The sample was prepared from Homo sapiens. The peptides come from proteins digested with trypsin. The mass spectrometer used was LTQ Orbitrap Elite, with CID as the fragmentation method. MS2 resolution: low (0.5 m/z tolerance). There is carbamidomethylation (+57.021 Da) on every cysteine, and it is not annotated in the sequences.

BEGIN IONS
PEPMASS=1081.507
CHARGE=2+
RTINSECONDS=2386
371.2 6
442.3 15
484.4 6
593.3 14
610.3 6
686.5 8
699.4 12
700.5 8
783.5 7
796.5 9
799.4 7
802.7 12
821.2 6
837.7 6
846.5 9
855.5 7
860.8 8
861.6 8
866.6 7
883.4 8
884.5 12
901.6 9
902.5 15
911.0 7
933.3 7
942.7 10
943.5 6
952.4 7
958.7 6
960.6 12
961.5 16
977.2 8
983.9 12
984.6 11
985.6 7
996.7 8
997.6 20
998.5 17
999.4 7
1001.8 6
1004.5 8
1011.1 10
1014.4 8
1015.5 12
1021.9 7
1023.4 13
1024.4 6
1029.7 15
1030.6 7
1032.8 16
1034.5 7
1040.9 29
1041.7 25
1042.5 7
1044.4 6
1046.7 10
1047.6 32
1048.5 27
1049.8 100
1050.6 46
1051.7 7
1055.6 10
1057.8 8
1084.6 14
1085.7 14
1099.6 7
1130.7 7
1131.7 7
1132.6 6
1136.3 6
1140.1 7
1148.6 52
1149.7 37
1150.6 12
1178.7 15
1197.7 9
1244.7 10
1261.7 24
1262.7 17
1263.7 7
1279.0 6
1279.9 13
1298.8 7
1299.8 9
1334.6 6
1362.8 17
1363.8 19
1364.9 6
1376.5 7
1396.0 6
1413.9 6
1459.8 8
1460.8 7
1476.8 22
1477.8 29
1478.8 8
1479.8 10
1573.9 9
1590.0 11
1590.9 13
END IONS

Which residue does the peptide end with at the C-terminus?
The residue is lysine (K).

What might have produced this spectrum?
MFYMLNTLTSNM[Oxidation]SQLHSK - very high, 99%

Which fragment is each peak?
1148.6 [y10]; 1149.7 [y10 isotope]; 1047.6 [y9]; 1048.5 [y9 isotope]; 1261.7 [y11]; 1476.8 [y13]; 997.6 [b8-NH3]; 1362.8 [y12]; 1262.7 [y11 isotope]; 442.3 [b3]; 1590.9 [y14 isotope]; 960.6 [y8]; 884.5 [b7-NH3]; 699.4 [y6]; 1590.0 [y14]; 1244.7 [y11-NH3]; 942.7 [y16++]; 901.6 [b7]; 846.5 [y7]; 686.5 [b5]; 883.4 [b7-H2O]; 1459.8 [y13-NH3]; 1460.8 [y13-NH3 isotope]; 1130.7 [y10-H2O]; 783.5 [b6-NH3]; 371.2 [y3]; 484.4 [y4]

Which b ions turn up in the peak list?
b3, b5 and b7.

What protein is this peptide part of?
BEN domain-containing protein 3 (BEND3, Q5T5X7), residues 199 to 216.

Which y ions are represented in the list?
y3, y4, y6, y7, y8, y9, y10, y11, y12, y13, y14 and y16.

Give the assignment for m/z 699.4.
The identity of the m/z 699.4 peak is y6: the last 6 residues (SQLHSK), charge 1+.